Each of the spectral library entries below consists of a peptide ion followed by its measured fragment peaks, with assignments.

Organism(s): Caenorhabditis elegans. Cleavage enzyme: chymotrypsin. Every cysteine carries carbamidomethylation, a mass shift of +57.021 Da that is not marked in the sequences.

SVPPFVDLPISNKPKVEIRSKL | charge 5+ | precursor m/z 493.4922
- 159.09=28
- 159.11=511 (a2)
- 166.09=42
- 166.92=21
- 171.09=88
- 173.13=45 (int IS-CO)
- 181.10=84
- 183.15=296 (int LP-CO)
- 187.11=100 (b2)
- 187.14=231
- 195.11=40 (int PP)
- 201.12=96 (int IS)
- 202.08=39 (int SN)
- 207.13=53
- 211.14=76 (int LP)
- 212.10=31
- 215.14=374
- 226.12=153
- 226.15=81 (int KP)
- 229.12=38 (int DL)
- 231.17=53
- 235.11=72
- 240.10=159
- 243.15=48 (int NK)
- 245.13=89 (int PF)
- 260.14=81
- 263.10=128
- 279.15=25
- 279.17=335
- 284.18=81
- 288.13=48
- 295.14=58
- 295.16=26
- 308.71=76 (y5^2)
- 311.13=38
- 312.17=88
- 313.15=91
- 328.17=46
- 328.22=56
- 333.15=30
- 342.18=150 (int PPF)
- 344.20=49 (int PFV)
- 362.17=61 (int FVD)
- 380.16=75
- 398.74=34
- 413.25=38
- 441.25=173 (int VPPF)
- 459.22=159 (int PFVD)
- 461.61=45
- 484.29=38
- 488.89=26
- 499.64=34
- 503.33=53 (y4)
- 510.27=51 (b5-H2O)
- 528.28=33 (b5)
- 531.66=30
- 540.32=40 (int PISNK)
- 556.28=939 (int PPFVD)
- 561.78=27
- 572.31=51 (int PFVDL)
- 616.42=133 (y5)
- 618.67=36
- 641.37=123
- 669.36=408 (int PPFVDL)
- 682.41=43
- 690.92=44 (y12-H2O^2)
- 691.42=132 (y12-NH3^2)
- 722.42=46
- 728.43=43 (y6-NH3)
- 736.34=30
- 739.95=48
- 745.46=159 (y6)
- 796.98=40
- 844.53=228 (y7)
- 938.58=59
- 956.59=50
- 971.11=36
- 972.62=68 (y8)
- 1052.65=52 (y9-NH3)
- 1069.67=837 (y9)
- 1197.77=103 (y10)
- 1267.74=45
- 1311.81=37 (y11)
- 1398.84=999 (y12)
- 1454.75=30
- 1477.88=57
- 1511.93=412 (y13)
- 1608.98=734 (y14)
- 2277.33=31 (y20)
ID confidence: very strong